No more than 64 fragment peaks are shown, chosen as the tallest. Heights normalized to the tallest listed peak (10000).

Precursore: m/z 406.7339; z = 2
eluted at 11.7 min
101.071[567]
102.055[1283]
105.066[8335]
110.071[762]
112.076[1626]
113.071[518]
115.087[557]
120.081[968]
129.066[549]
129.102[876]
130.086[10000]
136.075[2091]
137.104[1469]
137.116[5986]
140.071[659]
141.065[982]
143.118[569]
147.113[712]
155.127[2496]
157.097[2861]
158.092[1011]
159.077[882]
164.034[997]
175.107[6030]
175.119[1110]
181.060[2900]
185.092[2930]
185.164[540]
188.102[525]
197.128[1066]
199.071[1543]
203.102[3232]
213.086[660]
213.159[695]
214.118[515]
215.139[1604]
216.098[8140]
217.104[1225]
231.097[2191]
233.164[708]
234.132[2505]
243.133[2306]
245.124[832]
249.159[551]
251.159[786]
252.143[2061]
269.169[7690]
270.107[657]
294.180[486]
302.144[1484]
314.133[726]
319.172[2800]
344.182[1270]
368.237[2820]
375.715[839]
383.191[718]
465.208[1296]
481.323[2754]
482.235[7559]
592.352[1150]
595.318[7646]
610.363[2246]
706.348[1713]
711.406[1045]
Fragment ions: 102.055 imm. E, 137.116 y1-H2O, 155.127 y1, 175.107 a2, 185.092 b2-H2O, 203.102 b2, 251.159 y2-H2O, 252.143 y2-NH3, 269.169 y2, 314.133 b3-H2O, 344.182 int TEL, 368.237 y3, 481.323 y4, 592.352 y5-H2O, 610.363 y5, 711.406 y6
Proposed sequence: TTELVNK[Label:13C(6)15N(2)] (secure)
Precursor error: +0.2 ppm
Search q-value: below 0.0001
Protein: DNA repair protein RAD50 (RAD50, Q92878)
Protein's organism: Homo sapiens
Neutral mass: 811.453 Da
Order not fixed by the main ion series: none

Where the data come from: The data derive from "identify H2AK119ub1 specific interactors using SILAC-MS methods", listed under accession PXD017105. In terms of species, the sample is from Homo sapiens. Sample details: strain: HEK293T; material: nuclear extract pull-down; extract: mononucleosome pull-down, in-gel digest; bait: H2AK119ub1 mononucleosome and unmodified H2A mononucleosome mixed. Cleaved with trypsin. These are HCD spectra acquired on Q Exactive.